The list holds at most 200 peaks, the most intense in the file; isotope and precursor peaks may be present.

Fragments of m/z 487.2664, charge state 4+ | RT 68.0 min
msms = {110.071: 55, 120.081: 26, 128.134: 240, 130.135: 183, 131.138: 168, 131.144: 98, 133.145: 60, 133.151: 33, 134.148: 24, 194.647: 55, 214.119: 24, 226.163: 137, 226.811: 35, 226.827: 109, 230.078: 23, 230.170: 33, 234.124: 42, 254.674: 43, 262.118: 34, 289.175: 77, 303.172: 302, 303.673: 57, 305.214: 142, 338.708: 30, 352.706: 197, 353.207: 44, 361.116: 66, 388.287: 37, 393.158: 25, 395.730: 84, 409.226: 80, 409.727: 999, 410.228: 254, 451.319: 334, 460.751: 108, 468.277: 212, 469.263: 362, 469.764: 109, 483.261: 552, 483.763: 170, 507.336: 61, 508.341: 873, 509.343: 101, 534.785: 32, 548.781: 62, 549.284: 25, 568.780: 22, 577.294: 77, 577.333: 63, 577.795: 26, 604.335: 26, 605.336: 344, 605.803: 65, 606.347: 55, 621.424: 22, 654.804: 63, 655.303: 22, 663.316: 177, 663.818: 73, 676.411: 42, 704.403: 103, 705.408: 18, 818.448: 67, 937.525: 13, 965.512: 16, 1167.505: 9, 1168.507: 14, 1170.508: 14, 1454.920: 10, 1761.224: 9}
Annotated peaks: y1 (451.32), y1 2+ (226.16), y2 (508.34), y2 2+ (254.67), y3 (621.42), b1 (468.28), b2 (605.34), b2 2+ (303.17), b3 (704.40), b3 2+ (352.71), b4 (818.45), b4 2+ (409.73), b5 (965.51), b5 2+ (483.26), b6 2+ (548.78), b7 2+ (577.29), b8 2+ (605.80), b9 2+ (663.32), b7-NH3 2+ (568.78), b9-NH3 2+ (654.80), a3 (676.41), a5 (937.53), internal VN (214.12), internal GGD (230.08), internal NF-CO (234.12), internal NF (262.12), internal MGGD (361.12), internal NFM (393.16), imm. H (110.07), imm. F (120.08), intact tag (305.21), tag reporter (128.13), tag reporter (130.14), tag reporter (131.14), tag reporter (131.14), tag reporter (133.15), tag reporter (133.15), tag reporter (134.15), b2 2+ M+1 (303.67), b3 2+ M+1 (353.21), b4 2+ M+1 (410.23), b5 2+ M+1 (483.76), y2 M+1 (509.34), b6 2+ M+1 (549.28), b7 2+ M+1 (577.80), b9-NH3 2+ M+1 (655.30), b9 2+ M+1 (663.82), b3 M+1 (705.41)
Potential peptides:
1. (tmtpro)-YHVNFMGGDLGK(tmtpro) (0.99)
Formula: C76[13C]14H138N18[15N]4O23S | Calculated mass: 1945.0377 Da | Explained intensity: 83% | Cleavages seen: 11 of 11 | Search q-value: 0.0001 | Order not fixed by the main ion series: none

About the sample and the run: enzyme=trypsin. Spectrometer: Orbitrap Fusion Lumos.